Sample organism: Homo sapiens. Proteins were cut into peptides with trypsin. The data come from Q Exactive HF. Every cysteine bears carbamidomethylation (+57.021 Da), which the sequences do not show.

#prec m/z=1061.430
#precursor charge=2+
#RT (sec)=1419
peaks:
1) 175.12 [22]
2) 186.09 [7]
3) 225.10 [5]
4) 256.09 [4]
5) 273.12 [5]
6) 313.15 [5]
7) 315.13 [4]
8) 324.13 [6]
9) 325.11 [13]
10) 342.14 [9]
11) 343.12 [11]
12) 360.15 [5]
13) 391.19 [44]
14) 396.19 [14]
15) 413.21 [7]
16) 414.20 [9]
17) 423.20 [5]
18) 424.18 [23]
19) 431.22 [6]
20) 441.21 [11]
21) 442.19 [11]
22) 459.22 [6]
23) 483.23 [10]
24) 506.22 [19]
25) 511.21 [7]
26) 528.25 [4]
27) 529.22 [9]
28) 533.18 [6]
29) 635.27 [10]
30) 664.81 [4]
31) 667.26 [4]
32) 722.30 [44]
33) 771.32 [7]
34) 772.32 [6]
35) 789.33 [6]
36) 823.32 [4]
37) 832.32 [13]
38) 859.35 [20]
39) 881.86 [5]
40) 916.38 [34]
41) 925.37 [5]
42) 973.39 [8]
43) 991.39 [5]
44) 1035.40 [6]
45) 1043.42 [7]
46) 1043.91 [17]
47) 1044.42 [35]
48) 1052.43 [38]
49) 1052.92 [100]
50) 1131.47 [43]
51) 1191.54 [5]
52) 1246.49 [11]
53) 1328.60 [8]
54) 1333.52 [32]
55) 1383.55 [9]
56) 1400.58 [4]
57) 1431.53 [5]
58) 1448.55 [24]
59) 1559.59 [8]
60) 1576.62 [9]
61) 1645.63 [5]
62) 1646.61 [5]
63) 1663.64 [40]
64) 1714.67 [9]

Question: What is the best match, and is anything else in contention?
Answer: {"QGSSVSQDSDSQGHSEDSER": 0.99}

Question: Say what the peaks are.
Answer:
  175.12 y1
  391.19 y3
  506.22 y4
  635.27 y5
  722.30 y6
  859.35 y7
  916.38 y8
  1131.47 y10
  1246.49 y11
  1333.52 y12
  667.26 y12(2+)
  1448.55 y13
  1576.62 y14
  1663.64 y15
  832.32 y15(2+)
  881.86 y16(2+)
  925.37 y17(2+)
  186.09 b2
  273.12 b3
  360.15 b4
  459.22 b5
  789.33 b8
  991.39 b10
  1400.58 b14
  1431.53 y13-17
  1559.59 y14-17
  1645.63 y15-18
  1646.61 y15-17
  823.32 y15-18(2+)
  256.09 b3-17
  342.14 b4-18
  343.12 b4-17
  441.21 b5-18
  442.19 b5-17
  528.25 b6-18
  529.22 b6-17
  771.32 b8-18
  772.32 b8-17
  973.39 b10-18
  1383.55 b14-17
  431.22 a5
  1052.43 prec-18(2+)
  1052.92 prec-17(2+)
  225.10 internal HS

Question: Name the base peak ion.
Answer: The ion at m/z 1052.92 is prec-17(2+), corresponding to the whole peptide after loss of ammonia.

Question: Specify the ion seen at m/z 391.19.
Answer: The identity of the m/z 391.19 peak is y3: the last 3 residues (SER), charge 1+.